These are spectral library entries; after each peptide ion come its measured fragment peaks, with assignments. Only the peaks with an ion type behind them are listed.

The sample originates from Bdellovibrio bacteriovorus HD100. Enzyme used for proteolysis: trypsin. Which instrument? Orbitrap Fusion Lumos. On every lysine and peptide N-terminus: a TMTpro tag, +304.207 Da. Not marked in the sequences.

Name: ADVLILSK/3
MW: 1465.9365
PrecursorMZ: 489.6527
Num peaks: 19
201.123 15 internal LS
227.176 15 internal LI
305.214 80 tag ion
348.258 25 a1
376.252 136 b1
451.320 385 y1
491.278 429 b2
537.350 26 y7-H2O++
538.352 708 y2
546.357 33 y7++
562.352 47 a3
590.346 785 b3
633.426 36 y3-H2O
651.436 284 y3
675.435 86 a4
703.430 999 b4
764.519 32 y4
788.523 22 a5
816.514 187 b5
Confidence in the match: 99%

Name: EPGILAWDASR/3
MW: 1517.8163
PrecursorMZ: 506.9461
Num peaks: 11
305.214 79 tag ion
309.137 106 y5-NH3++
333.188 248 y3
434.257 625 b1
448.214 377 y4
588.331 999 b3
634.293 584 y5
673.421 257 a4
701.417 540 b4
705.330 674 y6
818.415 294 y7
Confidence in the match: 99%

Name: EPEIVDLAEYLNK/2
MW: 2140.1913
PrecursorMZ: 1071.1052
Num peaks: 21
227.102 95 internal PE
305.215 214 tag ion
340.187 62 internal PEI
406.263 147 a1
434.257 999 b1
451.320 254 y1
554.284 89 internal PEIVD
565.364 266 y2
660.353 214 b3
678.447 201 y3
773.437 176 b4
841.513 159 y4
872.508 91 b5
970.552 83 y5
987.532 183 b6
988.539 190 b6 isotope
1041.598 110 y6
1062.594 77 p-NH3++
1154.663 81 y7
1171.661 67 b8
1269.710 87 y8
Confidence in the match: 99%